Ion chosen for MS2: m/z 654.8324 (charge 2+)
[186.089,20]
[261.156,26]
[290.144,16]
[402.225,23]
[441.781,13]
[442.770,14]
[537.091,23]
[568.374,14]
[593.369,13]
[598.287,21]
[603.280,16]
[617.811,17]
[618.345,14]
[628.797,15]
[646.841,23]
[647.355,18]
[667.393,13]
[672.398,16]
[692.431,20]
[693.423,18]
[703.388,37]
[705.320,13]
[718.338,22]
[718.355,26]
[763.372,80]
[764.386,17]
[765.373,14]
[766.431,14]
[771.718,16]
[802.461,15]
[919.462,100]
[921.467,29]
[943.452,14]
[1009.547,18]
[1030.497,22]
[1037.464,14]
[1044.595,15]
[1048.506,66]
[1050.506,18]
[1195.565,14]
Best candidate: LFEGVC[+57.0215]SLLDR (near certain)
Mods: carbamidomethylation on C6
Elemental formula: C57H93N15O18S
Backbone bonds with an ion: 5 of 10
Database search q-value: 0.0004
Protein match: Neurobeachin-like protein 2 (NBEAL2, Q6ZNJ1)
Order not shown by the fragments: G4-V5, C6-L9, D10-R11
Peak annotations: y2 at 290.14, y6 at 763.37, y8 at 919.46, y9 at 1048.51, y10 at 1195.57, y10 2+ at 598.29, b2 at 261.16, y9-H2O at 1030.50

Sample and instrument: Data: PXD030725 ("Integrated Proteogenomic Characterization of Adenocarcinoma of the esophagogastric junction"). Sample origin: Homo sapiens. Experimental condition: material: esophagogastric junction tissue. Digested with trypsin. Data acquired on autoflex.